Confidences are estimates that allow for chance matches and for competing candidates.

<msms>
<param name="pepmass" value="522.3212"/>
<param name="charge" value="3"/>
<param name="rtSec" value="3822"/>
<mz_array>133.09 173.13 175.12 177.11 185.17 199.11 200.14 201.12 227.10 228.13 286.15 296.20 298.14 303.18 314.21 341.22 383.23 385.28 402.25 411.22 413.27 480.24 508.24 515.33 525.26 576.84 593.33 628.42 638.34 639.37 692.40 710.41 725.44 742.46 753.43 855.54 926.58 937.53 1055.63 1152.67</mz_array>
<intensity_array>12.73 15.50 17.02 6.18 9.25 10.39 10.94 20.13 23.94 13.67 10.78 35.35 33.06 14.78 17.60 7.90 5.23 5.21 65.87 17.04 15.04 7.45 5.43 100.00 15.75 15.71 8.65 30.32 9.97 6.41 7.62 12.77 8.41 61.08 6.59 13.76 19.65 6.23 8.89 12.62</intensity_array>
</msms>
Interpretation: ISIVPEALNILVQR
Probability correct: 99%
Mods: none
Theoretical neutral mass: 1563.9348 Da
Precursor mass error: +4.4 ppm
Share of listed intensity explained: 87%
Bond coverage: 11 of 13
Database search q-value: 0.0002
Source protein: Lipid kinase, YegS/Rv2252/BmrU family (ANACAC_03444, B0MIJ0)
Protein positions: 296-309
Organism: Anaerostipes caccae
Order not shown by the fragments: I1-S2, P5-E6
Fragment ions: 515.33 [y4]; 402.25 [y3]; 742.46 [y6]; 296.20 [b3-H2O]; 298.14 [PEA internal]; 628.42 [y5]; 227.10 [PE internal]; 201.12 [b2]; 926.58 [y8]; 314.21 [b3]; 411.22 [PEAL internal]; 175.12 [y1]; 576.84 [y10²⁺]; 173.13 [a2]; 413.27 [b4]; 303.18 [y2]; 855.54 [y7]; 228.13 [LN internal]; 710.41 [b7]; 1152.67 [y10]; 200.14 [LN-CO internal]; 286.15 [y2-NH3]; 199.11 [PE-CO internal]; 725.44 [y6-NH3]; 341.22 [LNI internal]; 692.40 [b7-H2O]; 639.37 [b6]; 937.53 [b9]; 385.28 [a4]

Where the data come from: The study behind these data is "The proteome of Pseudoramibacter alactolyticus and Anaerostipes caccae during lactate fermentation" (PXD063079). Organisms in this study: Anaerostipes caccae and Pseudoramibacter alactolyticus. The sample: material: cells; time: mid-exponential phase. The proteins were cleaved with trypsin. Run on Q Exactive, fragmented with HCD.